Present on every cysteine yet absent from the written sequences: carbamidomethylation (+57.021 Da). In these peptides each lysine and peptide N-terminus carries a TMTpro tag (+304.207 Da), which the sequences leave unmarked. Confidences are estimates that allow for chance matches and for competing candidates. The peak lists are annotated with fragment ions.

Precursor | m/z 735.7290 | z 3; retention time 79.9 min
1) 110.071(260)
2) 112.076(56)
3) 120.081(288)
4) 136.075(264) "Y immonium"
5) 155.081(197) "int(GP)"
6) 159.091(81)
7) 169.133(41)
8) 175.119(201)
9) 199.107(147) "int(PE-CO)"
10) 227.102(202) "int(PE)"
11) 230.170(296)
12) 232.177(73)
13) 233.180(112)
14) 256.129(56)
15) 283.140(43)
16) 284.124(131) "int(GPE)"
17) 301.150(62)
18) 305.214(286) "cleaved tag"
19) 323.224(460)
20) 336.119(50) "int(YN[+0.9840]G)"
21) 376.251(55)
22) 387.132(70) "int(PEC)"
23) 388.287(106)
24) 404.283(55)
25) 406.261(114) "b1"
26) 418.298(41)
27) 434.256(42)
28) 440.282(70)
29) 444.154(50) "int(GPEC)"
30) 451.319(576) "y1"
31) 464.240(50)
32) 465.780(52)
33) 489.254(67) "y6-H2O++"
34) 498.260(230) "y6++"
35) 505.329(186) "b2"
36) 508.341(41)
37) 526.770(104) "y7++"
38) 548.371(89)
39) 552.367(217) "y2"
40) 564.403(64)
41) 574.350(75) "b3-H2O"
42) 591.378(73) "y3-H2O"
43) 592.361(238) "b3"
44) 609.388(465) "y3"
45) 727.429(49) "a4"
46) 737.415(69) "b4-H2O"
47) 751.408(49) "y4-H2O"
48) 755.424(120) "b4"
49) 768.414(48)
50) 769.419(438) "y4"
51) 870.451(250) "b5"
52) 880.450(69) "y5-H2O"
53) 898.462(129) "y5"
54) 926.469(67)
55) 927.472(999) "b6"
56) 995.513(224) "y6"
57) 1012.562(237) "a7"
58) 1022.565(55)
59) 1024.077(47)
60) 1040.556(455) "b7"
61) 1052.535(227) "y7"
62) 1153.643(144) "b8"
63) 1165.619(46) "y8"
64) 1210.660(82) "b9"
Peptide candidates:
#1 TVSYN[+0.9840]GILGPECGTK	0.99
Modifications: deamidation on N5; Calculated monoisotopic mass: 2204.1644 Da; Precursor error: +0.3 ppm; Intensity explained: 72%; Bonds covered: 14 of 14; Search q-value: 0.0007; Protein's organism: Homo sapiens; Measured neutral mass: 2204.165 Da

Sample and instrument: Sample species: Homo sapiens. The peptides come from proteins digested with trypsin. Spectra were recorded on Orbitrap Exploris 480 using HCD fragmentation.